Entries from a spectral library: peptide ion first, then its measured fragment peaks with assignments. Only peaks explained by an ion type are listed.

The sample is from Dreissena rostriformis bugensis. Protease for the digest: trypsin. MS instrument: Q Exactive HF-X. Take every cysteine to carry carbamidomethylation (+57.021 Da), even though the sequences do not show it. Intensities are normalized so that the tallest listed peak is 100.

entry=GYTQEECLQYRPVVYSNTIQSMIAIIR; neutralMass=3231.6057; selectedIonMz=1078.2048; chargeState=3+
- [101.071,20] (imm(Q))
- [136.076,100] (imm(Y))
- [175.119,58] (y1+)
- [193.098,41] (a2+)
- [221.092,39] (b2+)
- [288.204,27] (y2+)
- [472.323,21] (y4+)
- [803.477,47] (y7+)
- [931.547,85] (y8+)
- [1044.630,38] (y9+)
- [1062.584,28] (y18++)
- [1063.082,42] (y18++ 13C)
- [1117.612,23] (y19-H2O++)
- [1126.603,50] (y19++)
- [1263.159,42] (y21++)
- [1263.661,71] (y21++ 13C)
- [1327.689,30] (y22++)
- [1346.761,28] (y12+)
- [1383.695,30] (y23-NH3++)
- [1392.223,50] (y23++)
Assignment confidence: very strong, 99%

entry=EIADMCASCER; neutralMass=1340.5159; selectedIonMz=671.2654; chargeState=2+
- [102.055,5] (a1+)
- [104.053,11] (imm(M))
- [133.043,6] (imm(C(cam)))
- [159.077,4] (internal-AS)
- [175.119,24] (y1+)
- [187.071,10] (internal-AD)
- [215.139,100] (a2+)
- [225.123,14] (b2-H2O+)
- [243.134,26] (b2+)
- [292.077,4] (internal-MC)
- [296.160,11] (b3-H2O+)
- [304.161,5] (y2+)
- [391.651,4] (y6++)
- [411.187,35] (b4-H2O+)
- [429.193,4] (b4+)
- [447.163,5] (y3-NH3+)
- [464.190,10] (y3+)
- [551.223,39] (y4+)
- [605.230,3] (y5-NH3+)
- [622.260,52] (y5+)
- [765.262,4] (y6-NH3+)
- [782.290,76] (y6+)
- [913.330,56] (y7+)
- [1010.344,4] (y8-H2O+)
- [1028.359,47] (y8+)
- [1099.393,69] (y9+)
Assignment confidence: very strong, 99%

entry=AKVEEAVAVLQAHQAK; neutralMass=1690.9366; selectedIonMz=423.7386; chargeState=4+
- [101.071,12] (imm(Q))
- [102.055,17] (imm(E))
- [110.071,22] (imm(H))
- [129.102,97] (y1-H2O+)
- [130.086,38] (y1-NH3+)
- [147.112,100] (y1+)
- [200.139,13] (b2+)
- [201.123,57] (y2-NH3+)
- [242.149,25] (internal-AVA)
- [299.208,10] (b3+)
- [328.196,13] (y3-H2O+)
- [329.181,13] (y3-NH3+)
- [333.173,14] (y6-NH3++)
- [337.161,19] (internal-QAH)
- [341.684,13] (y6++)
- [346.209,15] (y3+)
- [398.225,45] (y7++)
- [428.251,11] (b4+)
- [429.195,14] (internal-VEEA)
- [447.760,20] (y8++)
- [483.270,45] (y4+)
- [554.303,54] (y5+)
- [557.294,24] (b5+)
- [610.314,11] (b6-H2O+)
- [628.329,50] (b6+)
- [665.337,25] (y6-NH3+)
- [682.362,46] (y6+)
- [795.445,54] (y7+)
Assignment confidence: strong, 90%